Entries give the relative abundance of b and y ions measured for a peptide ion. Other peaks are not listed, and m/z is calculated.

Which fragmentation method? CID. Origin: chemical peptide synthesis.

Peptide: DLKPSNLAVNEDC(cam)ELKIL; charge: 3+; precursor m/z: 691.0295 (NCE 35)
229.1183 8 b2
245.1860 42 y2
271.1526 1 b5^2
308.2074 2 y5^2
328.1741 8 b6^2
357.2133 18 b3
373.2809 35 y3
384.7162 8 b7^2
388.2227 2 y6^2
420.2347 14 b8^2
454.2660 4 b4
469.7689 19 b9^2
486.3650 10 y4
510.2575 6 y8^2
526.7904 11 b10^2
541.2980 11 b5
567.2790 17 y9^2
591.3117 25 b11^2
615.4076 17 y5
616.8132 58 y10^2
652.3317 86 y11^2
655.3409 32 b6
728.8405 4 b13^2
768.4250 15 b7
775.4382 7 y6
793.3618 14 b14^2
809.4113 9 y14^2
839.4622 28 b8
849.9038 196 b15^2
857.9376 7 y15^2
890.4652 16 y7
913.9513 999 b16^2
938.5306 16 b9
970.4933 553 b17^2
978.5272 27 y17^2
1019.5078 4 y8
1052.5735 3 b10
1133.5507 8 y9
1181.6161 3 b11
1232.6191 2 y10
1296.6431 1 b12
1303.6562 1 y11
1416.7402 1 y12
1585.7163 1 b14
1698.8003 2 b15

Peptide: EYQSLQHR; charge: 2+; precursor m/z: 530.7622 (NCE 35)
175.1190 113 y1
277.1639 11 y4^2
293.1132 59 b2
312.1779 422 y2
320.6799 24 y5^2
384.7092 245 y6^2
421.1718 94 b3
440.2365 643 y3
443.7063 6 b7^2
466.2408 394 y7^2
508.2038 65 b4
553.3205 235 y4
621.2878 77 b5
640.3525 999 y5
749.3464 39 b6
768.4111 413 y6
886.4053 127 b7
931.4744 2 y7

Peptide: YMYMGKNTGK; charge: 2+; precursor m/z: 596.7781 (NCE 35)
204.1343 22 y2
295.1111 345 b2
302.6743 1 y6^2
305.1819 49 y3
368.1945 26 y7^2
419.2249 100 y4
444.6908 1 b7^2
449.7262 720 y8^2
458.1744 330 b3
495.2146 4 b8^2
515.2465 341 y9^2
523.7253 17 b9^2
547.3198 70 y5
589.2149 20 b4
604.3413 409 y6
646.2364 17 b5
735.3818 525 y7
774.3314 23 b6
888.3743 21 b7
898.4451 999 y8
989.4219 25 b8
1029.4856 51 y9
1046.4434 50 b9

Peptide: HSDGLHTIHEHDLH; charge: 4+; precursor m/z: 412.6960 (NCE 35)
156.0768 195 y1
174.4204 1 y4^3
192.5975 1 y3^2
199.0770 1 b4^2
216.4347 1 b6^3
217.4346 1 y5^3
225.0982 27 b2
250.1173 13 b7^3
255.6190 3 b5^2
261.1270 110 y4^2
269.1608 266 y2
287.8120 2 b8^3
324.1484 127 b6^2
325.6483 56 y5^2
333.4983 45 b9^3
334.4982 20 y8^3
340.1252 83 b3
374.6723 174 b7^2
376.5125 57 b10^3
384.1878 70 y3
394.1777 95 y6^2
397.1466 129 b4
431.2143 147 b8^2
450.7198 37 y7^2
460.5411 999 b12^3
475.2286 35 y12^3
499.7438 99 b9^2
510.2307 123 b5
521.2466 108 y4
564.2651 43 b10^2
569.7731 125 y9^2
626.3151 22 y10^2
647.2896 9 b6
650.2892 30 y5
654.8258 44 y11^2
690.3080 23 b12^2
712.3393 2 y12^2
748.3373 3 b7
787.3482 11 y6
861.4213 21 b8
900.4323 3 y7
998.4802 1 b9
1001.4799 1 y8
1127.5228 1 b10

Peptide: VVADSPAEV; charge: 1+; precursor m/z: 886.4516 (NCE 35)
247.1288 1 y2
270.1812 5 b3
318.1660 9 y3
385.2082 55 b4
415.2187 685 y4
472.2402 78 b5
502.2508 167 y5
569.2930 28 b6
617.2777 74 y6
640.3301 147 b7
688.3148 235 y7
769.3727 999 b8
787.3832 21 y8

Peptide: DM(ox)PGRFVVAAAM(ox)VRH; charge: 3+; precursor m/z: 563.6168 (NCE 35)
206.1268 3 y3^2
263.0696 75 b2
287.1261 9 b5^2
312.1779 50 y2
315.1630 66 y5^2
350.6816 99 y6^2
360.1224 14 b3
386.2001 111 y7^2
410.1945 107 b7^2
411.2463 107 y3
417.1439 20 b4
435.7343 87 y8^2
459.7287 131 b8^2
485.2686 41 y9^2
495.2473 275 b9^2
530.7659 204 b10^2
558.2817 87 y4
566.2844 7 b11^2
573.2449 14 b5
629.3188 249 y5
636.8533 42 y11^2
639.8021 39 b12^2
665.3641 53 y12^2
689.3363 40 b13^2
700.3559 251 y6
713.8904 999 y13^2
720.3134 47 b6
767.3868 796 b14^2
771.3930 210 y7
787.4081 22 y14^2
819.3818 89 b7
870.4614 72 y8
918.4502 61 b8
969.5298 4 y9
989.4873 44 b9
1060.5244 20 b10
1116.5983 2 y10
1131.5615 9 b11
1278.5969 1 b12

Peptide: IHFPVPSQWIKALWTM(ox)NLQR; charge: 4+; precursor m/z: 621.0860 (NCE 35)
175.1190 11 y1
208.6344 1 y3^2
248.1394 16 b4^2
251.1503 173 b2
265.6559 17 y4^2
297.6736 10 b5^2
303.1775 108 y2
339.1736 27 y5^2
346.2000 52 b6^2
389.6974 209 y6^2
389.7159 209 b7^2
398.2187 183 b3
416.2616 95 y3
426.2325 22 y10^3
445.2520 52 b11^3
453.7452 150 b8^2
468.9311 5 b12^3
482.7371 132 y7^2
495.2714 30 b4
525.9537 91 y12^3
530.3045 305 y4
539.2791 36 y8^2
546.7849 214 b9^2
568.6398 155 y13^3
568.6522 155 b14^3
594.3398 405 b5
597.6505 69 y14^3
602.3348 164 b15^3
603.3269 999 b10^2
651.3466 46 b16^3
663.0242 26 y16^3
677.3399 146 y5
689.3608 323 b17^3
691.3926 13 b6
695.3752 157 y17^3
695.3872 157 y11^2
727.0555 245 b18^3
744.3980 187 y18^3
759.4350 366 b13^2
769.7418 63 b19^3
778.3876 218 y6
778.4246 218 b7
788.4269 609 y12^2
790.0843 45 y19^3
852.4561 394 y13^2
852.4747 394 b14^2
895.9722 98 y14^2
902.9985 101 b15^2
906.4832 65 b8
944.4985 72 y15^2
964.4669 75 y7
976.5162 33 b16^2
1033.5377 51 b17^2
1042.5591 22 y17^2
1077.5510 6 y8
1090.0797 3 b18^2
1092.5625 13 b9
1148.5881 2 y9
1205.6466 13 b10
1276.6831 1 y10
1389.7671 3 y11

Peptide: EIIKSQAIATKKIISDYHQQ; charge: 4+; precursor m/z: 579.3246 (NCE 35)
243.1339 28 b2
275.1350 84 y2
286.1761 4 b5^2
288.1323 3 y4^2
350.2054 3 b6^2
356.2180 16 b3
377.8646 7 y9^3
385.7240 9 b7^2
389.1617 27 y6^2
395.2397 7 b11^3
412.1939 31 y3
420.5629 20 y10^3
442.2660 20 b8^2
445.7038 19 y7^2
454.2455 29 y11^3
477.9245 129 y12^3
484.3130 8 b4
502.2458 42 y8^2
515.6192 179 y13^3
528.3084 82 b10^2
542.3381 136 b15^3
566.2933 311 y9^2
575.2573 1 y4
580.6804 1 b16^3
581.9844 1 y15^3
592.3559 8 b11^2
610.9951 170 y16^3
630.3408 72 y10^2
635.0348 9 b17^3
653.6935 201 y17^3
656.4034 76 b12^2
680.7211 473 b18^3
680.8646 473 y11^2
690.2842 101 y5
691.3881 810 y18^3
712.9454 80 b13^2
716.3832 999 y12^2
723.4073 362 b19^3
769.4874 29 b14^2
770.4407 61 b7
772.9252 144 y13^2
777.3162 206 y6
808.4437 104 y14^2
813.0034 24 b15^2
870.5169 10 b16^2
872.4730 9 y15^2
883.5247 13 b8
890.4003 46 y7
915.9891 41 y16^2
952.0486 13 b17^2
954.5618 9 b9
980.0366 4 y17^2
1003.4843 18 y8
1020.5781 14 b18^2
1055.6095 1 b10
1131.5793 17 y9
1183.7045 1 b11
1259.6743 1 y10

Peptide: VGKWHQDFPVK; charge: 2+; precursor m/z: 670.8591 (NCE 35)
246.1812 27 y2
285.1921 55 b3
303.1683 48 y5^2
343.2340 233 y3
367.1976 11 y6^2
426.2116 20 b7^2
435.7271 21 y7^2
471.2714 308 b4
490.3024 919 y4
499.7458 50 b8^2
528.7667 50 y8^2
548.2722 107 b9^2
592.8142 522 y9^2
597.8063 423 b10^2
605.3293 181 y5
608.3303 274 b5
621.3250 299 y10^2
733.3879 267 y6
736.3889 80 b6
851.4158 999 b7
870.4468 471 y7
998.4843 394 b8
1056.5261 438 y8
1095.5370 35 b9
1184.6211 21 y9
1194.6055 558 b10
1241.6426 2 y10

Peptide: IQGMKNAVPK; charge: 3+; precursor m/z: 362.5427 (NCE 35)
122.5864 1 y2^2
147.1128 27 y1
172.1206 2 y3^2
242.1499 146 b2
244.1656 96 y2
264.6606 14 y5^2
279.6570 9 b5^2
299.1714 16 b3
328.7081 29 y6^2
336.6785 15 b6^2
343.2340 38 y3
372.1971 13 b7^2
394.2284 12 y7^2
414.2711 68 y4
421.7313 42 b8^2
422.7391 999 y8^2
430.2119 57 b4
470.2577 25 b9^2
486.7684 415 y9^2
528.3140 25 y5
558.3068 15 b5
656.4090 7 y6
672.3497 1 b6
743.3868 6 b7
787.4495 1 y7
842.4553 5 b8
844.4709 1 y8

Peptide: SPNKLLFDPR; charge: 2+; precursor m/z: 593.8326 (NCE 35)
175.1190 55 y1
185.0921 21 b2
272.1717 875 y2
299.1350 13 b3
324.1792 6 y5^2
327.2027 6 b6^2
380.7213 9 y6^2
387.1987 41 y3
427.2299 82 b4
458.2504 19 b8^2
501.7902 98 y8^2
506.7767 27 b9^2
534.2671 131 y4
540.3140 213 b5
550.3166 98 y9^2
647.3511 195 y5
653.3981 101 b6
760.4352 246 y6
800.4665 67 b7
888.5302 71 y7
915.4935 999 b8
1002.5731 22 y8
1012.5462 16 b9
1099.6259 2 y9

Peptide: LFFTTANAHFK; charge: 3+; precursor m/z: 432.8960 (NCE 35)
147.1128 2 y1
216.1237 1 y3^2
251.6423 1 y4^2
261.1598 126 b2
294.1812 6 y2
308.6637 4 y5^2
344.1823 6 y6^2
394.7061 220 y7^2
408.2282 12 b3
431.2401 1 y3
445.2299 51 y8^2
502.2534 10 b9^2
502.2773 10 y4
509.2758 3 b4
518.7642 999 y9^2
575.7877 2 b10^2
592.2984 158 y10^2
610.3235 1 b5
616.3202 8 y5
681.3607 1 b6
687.3573 5 y6
788.4050 13 y7
795.4036 1 b7
866.4407 1 b8
889.4526 1 y8
1003.4996 1 b9

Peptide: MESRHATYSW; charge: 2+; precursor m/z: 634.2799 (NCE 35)
205.0972 149 y1
261.0904 57 b2
292.1292 497 y2
321.1448 9 b5^2
348.1224 15 b3
356.6634 47 b6^2
407.1872 145 b7^2
455.1925 118 y3
488.7189 366 b8^2
504.2235 479 b4
504.2383 479 y8^2
532.2349 999 b9^2
556.2402 88 y4
568.7596 62 y9^2
641.2824 82 b5
712.3195 455 b6
764.3362 85 y6
813.3672 412 b7
920.4373 28 y7
976.4305 533 b8
1007.4694 144 y8
1063.4625 114 b9
1136.5120 28 y9

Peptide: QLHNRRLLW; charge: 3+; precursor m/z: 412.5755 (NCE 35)
190.1080 1 b3^2
205.0972 388 y1
242.1499 37 b2
247.1295 2 b4^2
318.1812 49 y2
325.1801 10 b5^2
372.2374 38 y5^2
379.2088 30 b3
403.2306 276 b6^2
429.2589 466 y6^2
431.2653 6 y3
459.7727 16 b7^2
493.2518 3 b4
497.7883 999 y7^2
516.3147 549 b8^2
554.3303 137 y8^2
587.3664 6 y4
649.3528 4 b5
743.4675 1 y5
857.5104 1 y6